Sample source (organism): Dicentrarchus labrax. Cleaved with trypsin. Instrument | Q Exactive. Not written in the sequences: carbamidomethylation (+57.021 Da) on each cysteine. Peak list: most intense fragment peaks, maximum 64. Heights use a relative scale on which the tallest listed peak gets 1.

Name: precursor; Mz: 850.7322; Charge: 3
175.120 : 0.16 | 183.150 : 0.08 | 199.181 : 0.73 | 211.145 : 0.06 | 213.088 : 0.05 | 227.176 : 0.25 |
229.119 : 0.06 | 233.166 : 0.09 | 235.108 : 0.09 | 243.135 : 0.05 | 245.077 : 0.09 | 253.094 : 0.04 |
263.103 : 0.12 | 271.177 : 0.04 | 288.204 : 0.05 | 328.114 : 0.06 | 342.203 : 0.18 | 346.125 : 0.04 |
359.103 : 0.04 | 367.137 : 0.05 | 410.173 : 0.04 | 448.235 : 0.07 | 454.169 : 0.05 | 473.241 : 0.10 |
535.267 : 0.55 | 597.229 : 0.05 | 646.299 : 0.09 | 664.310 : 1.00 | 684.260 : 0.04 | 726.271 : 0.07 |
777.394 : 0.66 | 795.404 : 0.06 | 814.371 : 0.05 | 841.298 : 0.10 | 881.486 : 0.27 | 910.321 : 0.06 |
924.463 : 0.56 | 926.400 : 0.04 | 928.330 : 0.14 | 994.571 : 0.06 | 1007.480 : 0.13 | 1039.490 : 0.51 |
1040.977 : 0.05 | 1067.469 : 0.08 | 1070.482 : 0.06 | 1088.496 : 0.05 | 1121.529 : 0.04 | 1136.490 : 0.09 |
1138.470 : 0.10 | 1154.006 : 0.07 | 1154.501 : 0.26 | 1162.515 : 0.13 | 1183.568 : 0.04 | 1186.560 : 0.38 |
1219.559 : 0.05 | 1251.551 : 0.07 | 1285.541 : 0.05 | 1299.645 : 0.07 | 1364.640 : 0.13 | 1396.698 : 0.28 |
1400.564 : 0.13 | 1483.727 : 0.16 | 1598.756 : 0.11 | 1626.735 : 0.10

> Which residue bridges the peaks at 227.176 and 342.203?
A gap of 115.027 fits aspartate (D), residue mass 115.027.

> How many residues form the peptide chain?
Residues: 22.

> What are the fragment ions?
y5+	664.310
a2+	199.181
y6+	777.394
y7+	924.463
y4+	535.267
y8+	1039.490
y9+	1186.560
y11+	1396.698
b11+	1154.501
b2+	227.176
b3+	342.203
y1+	175.120
y12+	1483.727
b13+	1364.640
y20++	1162.515
int. FD	263.103
y13+	1598.756
int. PLFD	473.241
b15+	1626.735
int. DE	245.077
b11-H2O+	1136.490
y5-H2O+	646.299
int. FD-CO	235.108
int. PL-CO	183.150
b10+	1067.469
y3+	448.235
b12+	1251.551
y10+	1299.645
y20-NH3++	1154.006
int. DET-H2O	328.114
int. PL	211.145
int. LD	229.119
y2+	288.204
int. IE	243.135
int. GGHD	367.137
int. HD	253.094
int. FDF	410.173
int. DET	346.125
y2-NH3+	271.177

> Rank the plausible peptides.
LLDETEGGHDSPLFDFIESCLR - 99%
Probable co-eluting peptide: DDELTHLYTLILNPDQTYEVR [z=3] - y6+ 795.404, y8+ 1007.480, b9+ 1088.496, y9+ 1121.529